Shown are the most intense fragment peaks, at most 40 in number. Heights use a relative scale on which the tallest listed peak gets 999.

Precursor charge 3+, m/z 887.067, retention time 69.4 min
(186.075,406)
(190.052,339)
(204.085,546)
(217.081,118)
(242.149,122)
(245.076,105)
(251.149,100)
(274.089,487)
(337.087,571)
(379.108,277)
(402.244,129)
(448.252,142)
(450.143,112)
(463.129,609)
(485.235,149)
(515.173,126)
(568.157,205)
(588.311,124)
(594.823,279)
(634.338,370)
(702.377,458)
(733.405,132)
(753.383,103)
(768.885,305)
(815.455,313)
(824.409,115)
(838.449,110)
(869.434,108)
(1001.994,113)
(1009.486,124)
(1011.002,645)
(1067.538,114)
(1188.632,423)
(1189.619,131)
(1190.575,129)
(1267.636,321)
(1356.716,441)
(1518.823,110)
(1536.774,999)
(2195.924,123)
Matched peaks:
- y3, 402.244
- y5, 588.311
- y7, 838.449
- y11, 1267.636
- y14, 1536.774
- y14(2+), 768.885
- y19(2+), 1011.002
- b1, 190.052
- b2, 337.087
- b4, 568.157
- y15-17(2+), 824.409
- y19-18(2+), 1001.994
- int M(ox)C(pam)G, 379.108
- int M(ox)C(pam)GA, 450.143
- int PSATQ, 485.235
Possible sequences: {"(ac)-M(ox)M(ox)C(pam)GAPSATQPATAETQHIADQVR": "good, 90%"}
Molecular formula: C107H175N33O40S3
Monoisotopic mass: 2658.1836 Da
Explained intensity: 42%
From protein: Cystatin-B (CSTB, P04080)
Species: Homo sapiens
Residues the ladder does not order: C3-G4, P6-Q10, P11-T13, A14-Q17, H18-I19, A20-D21, Q22-R24

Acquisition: Sample organism: Homo sapiens. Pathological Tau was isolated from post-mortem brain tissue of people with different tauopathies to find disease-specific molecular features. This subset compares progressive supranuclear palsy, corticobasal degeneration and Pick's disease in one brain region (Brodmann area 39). Recorded for this sample: material: brain tissue, Brodmann area 39; extract: sarkosyl-insoluble fraction; clinical group: corticobasal degeneration. The sample was digested using trypsin. MS2 spectra: HCD, acquired on Q Exactive HF.